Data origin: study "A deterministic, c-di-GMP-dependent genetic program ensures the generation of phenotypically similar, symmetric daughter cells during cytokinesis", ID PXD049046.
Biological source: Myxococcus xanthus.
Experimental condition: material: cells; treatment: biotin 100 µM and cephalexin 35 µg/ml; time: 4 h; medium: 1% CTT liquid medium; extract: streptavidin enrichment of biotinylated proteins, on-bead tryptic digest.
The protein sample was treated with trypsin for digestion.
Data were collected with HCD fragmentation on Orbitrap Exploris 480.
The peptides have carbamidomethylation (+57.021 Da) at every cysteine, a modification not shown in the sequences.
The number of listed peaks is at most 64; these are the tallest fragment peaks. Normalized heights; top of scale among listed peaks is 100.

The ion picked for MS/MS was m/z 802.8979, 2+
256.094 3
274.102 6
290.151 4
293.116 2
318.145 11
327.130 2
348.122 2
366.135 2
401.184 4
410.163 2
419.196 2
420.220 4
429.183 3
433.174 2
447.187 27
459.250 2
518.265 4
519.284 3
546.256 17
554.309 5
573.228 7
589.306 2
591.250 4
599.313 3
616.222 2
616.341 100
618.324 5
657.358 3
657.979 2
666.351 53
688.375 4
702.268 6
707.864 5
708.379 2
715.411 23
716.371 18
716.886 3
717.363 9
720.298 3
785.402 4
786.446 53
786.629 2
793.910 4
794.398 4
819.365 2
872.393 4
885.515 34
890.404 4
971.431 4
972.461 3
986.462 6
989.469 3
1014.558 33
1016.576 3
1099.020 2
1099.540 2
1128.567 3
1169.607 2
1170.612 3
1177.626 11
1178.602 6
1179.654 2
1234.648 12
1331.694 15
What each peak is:
420.220: y4
519.284: y5
616.341: y6
715.411: y7
786.446: y8
885.515: y9
1014.558: y10
1177.626: y11
589.306: y11^2
1234.648: y12
1331.694: y13
666.351: y13^2
716.886: y14^2
274.102: b3
591.250: b6
720.298: b7
819.365: b8
890.404: b9
989.469: b10
599.313: y6-NH3
657.358: y13-H2O^2
707.864: y14-H2O^2
256.094: b3-H2O
410.163: b5-H2O
573.228: b6-H2O
702.268: b7-H2O
872.393: b9-H2O
971.431: b10-H2O
794.398: precursor-NH3^2
293.116: internal YE
318.145: internal PGY
419.196: internal TPGY
447.187: internal PGYE
546.256: internal PGYEV
Leading candidate: DGTPGYEVAVPVTSGR, 99%
PTMs: none; Chemical formula: C69H109N19O25; Theoretical neutral mass: 1603.7842 Da; Bonds covered: 11 of 15; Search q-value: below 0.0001; Order not fixed by the main ion series: D1-G2, T13-R16